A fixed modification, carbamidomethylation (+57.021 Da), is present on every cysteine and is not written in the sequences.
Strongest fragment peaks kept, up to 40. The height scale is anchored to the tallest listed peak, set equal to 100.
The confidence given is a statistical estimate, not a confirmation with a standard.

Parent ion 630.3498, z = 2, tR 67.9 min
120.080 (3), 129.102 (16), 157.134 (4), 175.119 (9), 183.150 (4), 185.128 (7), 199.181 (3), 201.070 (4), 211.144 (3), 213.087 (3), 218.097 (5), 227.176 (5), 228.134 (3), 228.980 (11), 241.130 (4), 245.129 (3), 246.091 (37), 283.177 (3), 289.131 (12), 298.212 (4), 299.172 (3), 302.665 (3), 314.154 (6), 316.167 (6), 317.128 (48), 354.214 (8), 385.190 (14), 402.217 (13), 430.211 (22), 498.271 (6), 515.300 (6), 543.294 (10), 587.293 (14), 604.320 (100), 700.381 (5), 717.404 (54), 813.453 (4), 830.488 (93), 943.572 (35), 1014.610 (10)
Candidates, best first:
* GGMAILLPFANR: 50%
* GGMAILIPFANR: 50%
These differ only by I and L, which have the same mass.
Interpreted peaks for the first candidate:
120.080 3 imm. F
129.102 16 unknown
157.134 4 int AI-CO
175.119 9 y1
183.150 4 int LP-CO
185.128 7 int AI
199.181 3 int IL-CO
201.070 4 unknown
211.144 3 int LP
213.087 3 unknown
218.097 5 a3
227.176 5 int IL
228.134 3 unknown
228.980 11 unknown
241.130 4 unknown
245.129 3 int PF
246.091 37 b3
283.177 3 unknown
289.131 12 a4
298.212 4 int AIL
299.172 3 unknown
302.665 3 unknown
314.154 6 unknown
316.167 6 int MAI
317.128 48 b4
354.214 8 unknown
385.190 14 unknown
402.217 13 a5
430.211 22 b5
498.271 6 unknown
515.300 6 a6
543.294 10 b6
587.293 14 y5-NH3
604.320 100 y5
700.381 5 y6-NH3
717.404 54 y6
813.453 4 unknown
830.488 93 y7
943.572 35 y8
1014.610 10 y9

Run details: Recorded for this sample: organism: Metallosphaera javensis; material: whole cells; treatment: none (host monoculture). Protease: trypsin. Setup: Orbitrap Exploris 480, HCD.